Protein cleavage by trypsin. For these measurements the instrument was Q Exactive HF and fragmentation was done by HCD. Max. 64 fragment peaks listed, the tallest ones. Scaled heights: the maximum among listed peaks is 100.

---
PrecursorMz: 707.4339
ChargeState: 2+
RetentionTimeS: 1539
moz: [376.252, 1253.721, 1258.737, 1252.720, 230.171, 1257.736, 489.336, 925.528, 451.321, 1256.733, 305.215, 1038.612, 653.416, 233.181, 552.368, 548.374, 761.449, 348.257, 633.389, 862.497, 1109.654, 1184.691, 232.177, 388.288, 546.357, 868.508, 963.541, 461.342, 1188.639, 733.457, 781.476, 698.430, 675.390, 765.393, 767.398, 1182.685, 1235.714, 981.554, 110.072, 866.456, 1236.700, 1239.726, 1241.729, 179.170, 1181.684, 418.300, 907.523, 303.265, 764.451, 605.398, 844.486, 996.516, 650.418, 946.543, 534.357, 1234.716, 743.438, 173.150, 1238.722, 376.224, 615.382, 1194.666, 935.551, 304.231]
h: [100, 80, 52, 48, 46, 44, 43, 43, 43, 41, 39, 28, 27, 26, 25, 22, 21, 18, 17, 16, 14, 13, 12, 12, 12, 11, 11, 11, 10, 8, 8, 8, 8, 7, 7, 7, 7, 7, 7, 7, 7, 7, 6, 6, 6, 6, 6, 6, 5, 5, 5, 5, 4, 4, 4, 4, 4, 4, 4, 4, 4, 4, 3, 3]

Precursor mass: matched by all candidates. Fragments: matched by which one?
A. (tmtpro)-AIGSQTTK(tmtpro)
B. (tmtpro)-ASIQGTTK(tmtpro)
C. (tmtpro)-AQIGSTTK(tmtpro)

A fits best. Number of matched b and y ions: 14 for A, 8 for B and 8 for C.

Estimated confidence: confident, 99%
Ion assignments:
305.215: whole tag
348.257: a1
376.252: b1
451.321: y1
461.342: a2
489.336: b2
534.357: y2-H2O
546.357: b3
552.368: y2
605.398: a4
615.382: b4-H2O
633.389: b4
653.416: y3
698.430: parent-H2O++
733.457: a5
743.438: b5-H2O
761.449: b5
764.451: y4-NH3
781.476: y4
844.486: b6-H2O
862.497: b6
868.508: y5
907.523: y6-H2O
925.528: y6
935.551: a7
963.541: b7
1038.612: y7